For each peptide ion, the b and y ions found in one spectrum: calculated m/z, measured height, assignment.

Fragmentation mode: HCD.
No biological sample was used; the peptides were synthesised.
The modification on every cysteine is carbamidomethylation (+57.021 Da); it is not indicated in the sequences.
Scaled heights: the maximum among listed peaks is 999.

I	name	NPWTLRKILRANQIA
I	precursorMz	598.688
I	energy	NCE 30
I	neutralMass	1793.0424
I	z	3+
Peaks
203.139 (158) (y2)
212.103 (89) (b2)
398.182 (75) (b3)
448.759 (55) (b7^2)
505.301 (178) (b8^2)
648.417 (61) (y11^2)
698.941 (467) (y12^2)
732.433 (147) (b12^2)
785.463 (74) (y7)
791.981 (619) (y13^2)
796.463 (999) (b13^2)
840.507 (152) (y14^2)
853.005 (156) (b14^2)

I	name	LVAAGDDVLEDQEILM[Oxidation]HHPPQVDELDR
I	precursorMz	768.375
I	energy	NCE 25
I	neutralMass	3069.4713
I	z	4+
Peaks
175.119 (139) (y1)
213.160 (689) (b2)
284.197 (240) (b3)
355.234 (32) (b4)
403.230 (33) (y3)
412.255 (24) (b5)
532.273 (58) (y4)
534.770 (170) (y9^2)
603.299 (73) (y10^2)
658.323 (33) (y16^3)
739.680 (37) (y18^3)
745.346 (104) (y12^2)
746.368 (50) (y6)
777.374 (133) (y19^3)
801.888 (127) (y13^2)
848.739 (97) (y21^3)
858.430 (98) (y14^2)
887.082 (66) (y22^3)
906.089 (407) (y23^3)
922.952 (85) (y15^2)
929.768 (388) (y24^3)
953.447 (999) (y25^3)
986.981 (71) (y16^2)
1044.494 (245) (y17^2)
1068.532 (187) (y9)
1109.016 (322) (y18^2)
1165.558 (303) (y19^2)
1215.092 (73) (y20^2)
1272.605 (57) (y21^2)

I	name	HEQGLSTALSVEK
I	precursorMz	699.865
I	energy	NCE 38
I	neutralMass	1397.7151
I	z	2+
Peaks
147.113 (379) (y1)
267.109 (999) (b2)
276.155 (338) (y2)
375.224 (186) (y3)
395.167 (81) (b3)
412.698 (33) (b8^2)
452.189 (129) (b4)
462.256 (401) (y4)
469.241 (22) (b9^2)
512.757 (38) (b10^2)
565.273 (300) (b5)
575.340 (151) (y5)
646.377 (109) (y6)
652.305 (127) (b6)
747.425 (73) (y7)
753.353 (153) (b7)
824.390 (460) (b8)
834.457 (167) (y8)
937.474 (152) (b9)
947.541 (32) (y9)
1004.562 (128) (y10)
1024.506 (153) (b10)
1123.574 (25) (b11)
1132.621 (81) (y11)
1261.663 (59) (y12)

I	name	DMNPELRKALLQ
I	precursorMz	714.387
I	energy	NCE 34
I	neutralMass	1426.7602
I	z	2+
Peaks
147.076 (845) (y1)
247.075 (758) (b2)
260.160 (329) (y2)
361.118 (277) (b3)
421.285 (38) (y7^2)
458.170 (22) (b4)
485.806 (23) (y8^2)
528.269 (96) (b9^2)
534.332 (682) (y9^2)
572.377 (31) (y5)
584.811 (130) (b10^2)
587.213 (30) (b5)
591.354 (270) (y10^2)
641.353 (122) (b11^2)
656.874 (135) (y11^2)
728.478 (121) (y6)
841.562 (210) (y7)
856.398 (41) (b7)
970.604 (117) (y8)
984.493 (109) (b8)
1055.530 (139) (b9)
1067.657 (999) (y9)
1168.614 (156) (b10)
1181.700 (193) (y10)
1281.698 (61) (b11)

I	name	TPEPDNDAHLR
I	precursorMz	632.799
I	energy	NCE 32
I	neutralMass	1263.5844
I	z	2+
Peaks
175.119 (71) (y1)
199.108 (295) (b2)
288.203 (38) (y2)
328.150 (167) (b3)
363.188 (12) (y6^2)
420.702 (14) (y7^2)
425.262 (49) (y3)
469.228 (460) (y8^2)
496.299 (151) (y4)
533.749 (22) (y9^2)
540.230 (18) (b5)
582.276 (140) (y10^2)
611.326 (42) (y5)
725.369 (116) (y6)
840.396 (83) (y7)
937.449 (999) (y8)
1066.491 (166) (y9)
1163.544 (22) (y10)

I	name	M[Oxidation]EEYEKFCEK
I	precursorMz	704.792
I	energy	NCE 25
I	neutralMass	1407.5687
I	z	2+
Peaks
147.113 (333) (y1)
276.155 (240) (y2)
277.085 (740) (b2)
406.128 (794) (b3)
436.186 (480) (y3)
502.231 (84) (y7^2)
566.753 (520) (y8^2)
569.191 (221) (b4)
583.254 (707) (y4)
631.274 (199) (y9^2)
631.739 (86) (b9^2)
698.234 (297) (b5)
711.349 (675) (y5)
826.329 (95) (b6)
840.392 (580) (y6)
973.397 (181) (b7)
1003.455 (999) (y7)
1132.498 (934) (y8)
1261.541 (210) (y9)
1262.470 (320) (b9)

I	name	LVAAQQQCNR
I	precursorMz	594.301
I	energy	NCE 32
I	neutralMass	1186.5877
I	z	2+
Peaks
213.160 (473) (b2)
284.197 (210) (b3)
577.251 (190) (y4)
705.310 (377) (y5)
833.368 (240) (y6)
904.405 (427) (y7)
975.443 (999) (y8)
1074.511 (97) (y9)